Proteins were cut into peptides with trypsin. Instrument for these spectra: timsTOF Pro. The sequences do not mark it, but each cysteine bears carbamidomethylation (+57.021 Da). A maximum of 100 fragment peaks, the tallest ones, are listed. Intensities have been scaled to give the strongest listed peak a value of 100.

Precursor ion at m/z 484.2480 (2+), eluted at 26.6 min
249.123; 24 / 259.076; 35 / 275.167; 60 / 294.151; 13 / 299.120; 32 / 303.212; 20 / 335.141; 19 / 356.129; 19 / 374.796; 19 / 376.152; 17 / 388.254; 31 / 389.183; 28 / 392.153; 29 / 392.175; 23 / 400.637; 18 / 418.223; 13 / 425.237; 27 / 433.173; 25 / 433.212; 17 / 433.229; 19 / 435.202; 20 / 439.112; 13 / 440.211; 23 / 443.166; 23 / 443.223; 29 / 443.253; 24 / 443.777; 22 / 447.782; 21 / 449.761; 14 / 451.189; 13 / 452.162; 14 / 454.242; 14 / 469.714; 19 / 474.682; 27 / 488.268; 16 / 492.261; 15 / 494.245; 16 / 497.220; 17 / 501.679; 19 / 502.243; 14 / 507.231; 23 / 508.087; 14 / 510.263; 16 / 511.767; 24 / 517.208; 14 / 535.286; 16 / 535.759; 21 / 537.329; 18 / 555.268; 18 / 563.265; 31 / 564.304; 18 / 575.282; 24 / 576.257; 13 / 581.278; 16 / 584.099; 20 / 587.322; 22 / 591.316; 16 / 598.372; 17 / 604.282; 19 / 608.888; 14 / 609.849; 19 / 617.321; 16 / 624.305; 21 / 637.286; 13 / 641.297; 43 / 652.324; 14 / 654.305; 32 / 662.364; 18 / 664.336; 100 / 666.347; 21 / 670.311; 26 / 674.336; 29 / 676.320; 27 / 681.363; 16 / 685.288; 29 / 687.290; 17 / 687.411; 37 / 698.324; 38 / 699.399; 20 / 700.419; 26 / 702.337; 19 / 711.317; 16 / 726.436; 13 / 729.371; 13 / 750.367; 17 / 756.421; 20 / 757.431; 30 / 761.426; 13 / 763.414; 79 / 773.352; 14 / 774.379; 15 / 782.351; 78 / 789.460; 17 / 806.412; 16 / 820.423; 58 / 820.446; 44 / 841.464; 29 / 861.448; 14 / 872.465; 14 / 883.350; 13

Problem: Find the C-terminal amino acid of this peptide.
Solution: K, lysine.

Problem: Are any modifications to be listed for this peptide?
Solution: Yes - oxidation on M5.

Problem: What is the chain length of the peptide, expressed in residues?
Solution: 9 residues in total.

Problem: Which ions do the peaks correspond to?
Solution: 275.167 is y3 | 388.254 is y4 | 535.286 is y5 | 664.336 is y6 | 763.414 is y7 | 820.423 is y8 | 433.212 is b4 | 699.399 is y7-64 | 756.421 is y8-64

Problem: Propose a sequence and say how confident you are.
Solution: FGVEM[Oxidation]IGAK
Match confidence: very strong, 99%
Close rivals: none close

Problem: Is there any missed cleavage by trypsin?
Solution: There are none.

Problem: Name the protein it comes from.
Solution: Carbamoyl phosphate synthase large chain (carB, Q9A4D6), residues 111 to 119.